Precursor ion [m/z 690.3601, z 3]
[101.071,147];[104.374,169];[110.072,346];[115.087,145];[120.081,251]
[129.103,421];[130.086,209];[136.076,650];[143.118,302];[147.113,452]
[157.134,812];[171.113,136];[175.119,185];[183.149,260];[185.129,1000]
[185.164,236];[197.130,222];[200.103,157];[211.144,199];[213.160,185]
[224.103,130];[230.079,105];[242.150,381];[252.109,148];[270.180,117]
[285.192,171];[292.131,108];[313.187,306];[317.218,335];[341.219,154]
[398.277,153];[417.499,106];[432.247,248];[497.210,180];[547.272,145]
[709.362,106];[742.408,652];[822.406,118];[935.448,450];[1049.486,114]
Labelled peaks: 185.129 b2; 157.134 a2; 136.076 Imm-Y; 147.113 y1; 935.448 y8; 129.103 y1-H2O; 242.150 int(AGI); 110.072 Imm-H; 317.218 y3; 313.187 b4; 143.118 int(GI-CO); 432.247 y4; 185.164 int(IV-CO); 130.086 y1-NH3; 213.160 int(IV); 285.192 a4; 200.103 int(AAG); 341.219 int(AGIV); 252.109 int(HN); 101.071 Imm-Q; 547.272 y5; 171.113 int(GI); 822.406 y15(2+); 270.180 int(GIV); 1049.486 y9; 292.131 int(YQ)
Candidate sequences:
- LAAGIVISASHNPYQDN(deam)GIK | 90%
Mods: deamidation on N17
Formula: C91H145N25O30
Monoisotopic mass: 2068.0589 Da
Bonds covered: 9 of 19
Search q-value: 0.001
Source protein: Phosphoglucosamine mutase (glmM, Q7WMD0)
Residues: 103-122
Observed mass: 2068.058 Da

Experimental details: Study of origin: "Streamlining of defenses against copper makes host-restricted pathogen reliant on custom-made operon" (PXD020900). Species: Bordetella bronchiseptica. Experimental condition: material: cells; medium: Stainer-Scholte medium. The protein sample was treated with trypsin for digestion. Acquisition instrument: Q Exactive.